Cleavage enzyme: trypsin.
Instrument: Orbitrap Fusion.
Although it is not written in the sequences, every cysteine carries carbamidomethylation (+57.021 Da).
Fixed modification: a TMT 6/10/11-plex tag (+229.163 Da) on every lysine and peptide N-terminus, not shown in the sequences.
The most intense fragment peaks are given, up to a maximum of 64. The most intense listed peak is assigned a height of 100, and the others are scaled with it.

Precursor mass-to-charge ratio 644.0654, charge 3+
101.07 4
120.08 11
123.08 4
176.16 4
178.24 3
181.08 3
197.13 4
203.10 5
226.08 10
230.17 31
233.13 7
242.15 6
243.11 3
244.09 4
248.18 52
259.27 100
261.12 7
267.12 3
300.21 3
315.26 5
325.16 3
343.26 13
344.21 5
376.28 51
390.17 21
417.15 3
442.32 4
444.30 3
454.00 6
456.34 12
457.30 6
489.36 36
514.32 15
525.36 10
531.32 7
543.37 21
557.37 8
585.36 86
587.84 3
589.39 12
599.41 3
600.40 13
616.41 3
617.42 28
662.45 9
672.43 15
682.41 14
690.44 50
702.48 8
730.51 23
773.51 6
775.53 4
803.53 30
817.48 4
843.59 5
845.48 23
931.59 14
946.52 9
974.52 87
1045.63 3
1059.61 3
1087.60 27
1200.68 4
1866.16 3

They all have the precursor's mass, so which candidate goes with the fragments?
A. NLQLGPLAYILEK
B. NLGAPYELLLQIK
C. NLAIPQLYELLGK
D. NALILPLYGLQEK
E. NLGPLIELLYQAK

The answer is B.

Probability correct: 99%
Fragment annotation:
| m/z | ion |
|---|---|
| 101.07 | immonium Q |
| 230.17 | tag ion |
| 233.13 | int. PY-CO |
| 242.15 | int. LQ |
| 261.12 | int. PY |
| 344.21 | b1 |
| 376.28 | y1 |
| 390.17 | int. PYE |
| 457.30 | b2 |
| 489.36 | y2 |
| 514.32 | b3 |
| 557.37 | a4 |
| 585.36 | b4 |
| 599.41 | y3-H2O |
| 600.40 | y3-NH3 |
| 617.42 | y3 |
| 682.41 | b5 |
| 730.51 | y4 |
| 817.48 | a6 |
| 843.59 | y5 |
| 845.48 | b6 |
| 946.52 | a7 |
| 974.52 | b7 |
| 1059.61 | a8 |
| 1087.60 | b8 |
| 1200.68 | b9 |